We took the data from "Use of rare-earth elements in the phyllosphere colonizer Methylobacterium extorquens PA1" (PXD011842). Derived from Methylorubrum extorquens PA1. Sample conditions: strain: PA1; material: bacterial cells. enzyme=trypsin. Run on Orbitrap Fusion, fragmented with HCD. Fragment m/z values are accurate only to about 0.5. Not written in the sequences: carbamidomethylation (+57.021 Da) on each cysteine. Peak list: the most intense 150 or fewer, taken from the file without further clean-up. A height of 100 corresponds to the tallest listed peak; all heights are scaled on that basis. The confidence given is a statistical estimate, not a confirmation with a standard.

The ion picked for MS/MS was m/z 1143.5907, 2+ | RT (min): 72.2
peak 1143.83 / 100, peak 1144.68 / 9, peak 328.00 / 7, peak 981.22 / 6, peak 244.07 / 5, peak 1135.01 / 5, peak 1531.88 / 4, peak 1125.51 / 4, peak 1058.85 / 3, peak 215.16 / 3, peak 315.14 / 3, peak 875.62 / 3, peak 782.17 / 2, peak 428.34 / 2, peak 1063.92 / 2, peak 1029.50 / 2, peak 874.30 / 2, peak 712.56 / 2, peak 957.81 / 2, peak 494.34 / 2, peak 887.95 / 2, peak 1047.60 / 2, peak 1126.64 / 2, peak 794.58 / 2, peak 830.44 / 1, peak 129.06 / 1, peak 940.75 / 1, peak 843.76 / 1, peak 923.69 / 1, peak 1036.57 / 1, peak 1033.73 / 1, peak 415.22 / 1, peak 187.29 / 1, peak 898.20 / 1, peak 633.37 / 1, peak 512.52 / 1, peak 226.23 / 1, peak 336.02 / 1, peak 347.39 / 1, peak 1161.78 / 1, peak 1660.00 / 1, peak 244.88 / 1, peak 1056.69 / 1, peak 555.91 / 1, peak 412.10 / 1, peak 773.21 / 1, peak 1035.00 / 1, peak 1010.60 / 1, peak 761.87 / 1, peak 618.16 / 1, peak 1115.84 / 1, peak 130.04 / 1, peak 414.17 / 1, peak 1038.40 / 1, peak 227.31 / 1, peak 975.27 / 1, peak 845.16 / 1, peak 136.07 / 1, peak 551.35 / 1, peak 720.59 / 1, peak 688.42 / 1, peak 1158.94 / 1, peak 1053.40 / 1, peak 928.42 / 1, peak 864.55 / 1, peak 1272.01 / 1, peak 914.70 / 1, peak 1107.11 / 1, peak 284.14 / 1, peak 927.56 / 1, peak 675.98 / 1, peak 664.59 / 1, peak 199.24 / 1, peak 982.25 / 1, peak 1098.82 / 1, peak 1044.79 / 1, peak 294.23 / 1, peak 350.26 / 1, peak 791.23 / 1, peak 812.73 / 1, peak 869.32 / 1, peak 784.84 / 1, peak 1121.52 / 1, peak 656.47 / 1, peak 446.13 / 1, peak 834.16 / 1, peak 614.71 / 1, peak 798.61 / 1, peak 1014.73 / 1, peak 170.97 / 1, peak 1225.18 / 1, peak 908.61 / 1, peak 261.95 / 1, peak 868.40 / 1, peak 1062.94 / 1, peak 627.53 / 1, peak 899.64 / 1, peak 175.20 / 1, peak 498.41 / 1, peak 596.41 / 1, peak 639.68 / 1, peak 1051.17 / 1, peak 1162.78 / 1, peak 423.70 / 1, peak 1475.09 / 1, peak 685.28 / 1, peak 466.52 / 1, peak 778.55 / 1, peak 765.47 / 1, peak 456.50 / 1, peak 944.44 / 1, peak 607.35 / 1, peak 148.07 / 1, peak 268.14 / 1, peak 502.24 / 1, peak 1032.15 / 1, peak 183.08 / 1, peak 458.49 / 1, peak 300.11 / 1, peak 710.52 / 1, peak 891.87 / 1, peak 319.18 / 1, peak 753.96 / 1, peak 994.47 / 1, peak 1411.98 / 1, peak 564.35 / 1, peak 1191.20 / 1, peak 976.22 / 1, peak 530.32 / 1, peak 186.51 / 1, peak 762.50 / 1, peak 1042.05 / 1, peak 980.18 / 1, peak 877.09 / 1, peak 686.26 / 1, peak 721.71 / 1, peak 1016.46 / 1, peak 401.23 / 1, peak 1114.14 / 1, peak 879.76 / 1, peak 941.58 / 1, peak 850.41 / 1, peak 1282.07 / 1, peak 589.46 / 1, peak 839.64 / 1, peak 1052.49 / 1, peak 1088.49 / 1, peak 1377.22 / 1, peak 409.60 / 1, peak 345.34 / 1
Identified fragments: 129.06 = y1-H2O, 136.07 = immonium Y, 215.16 = b2, 226.23 = y2-H2O, 244.07 = y2, 300.11 = a3, 315.14 = y3, 328.00 = b3, 494.34 = b5-H2O, 512.52 = b5, 627.53 = b6, 633.37 = y6, 762.50 = y7, 794.58 = b8-H2O, 875.62 = y8, 899.64 = b9, 980.18 = y18++, 1038.40 = y9, 1125.51 = y10, 1126.64 = y10 M+1, 1135.01 = p-H2O++, 1161.78 = b11, 1162.78 = b11 M+1, 1531.88 = y14
Putative peptide: TLIIADKGSYVSYLEGCTAPK [99%]
Elemental formula: C102H164N24O33S
Theoretical neutral mass: 2285.1613 Da
Matched intensity: 17%
Cleavages seen: 13 of 20
Neutral mass: 2285.167 Da
Order not fixed by the main ion series: T1-L2, I4-A5, G8-S9, Y10-V11, G16-T18, P20-K21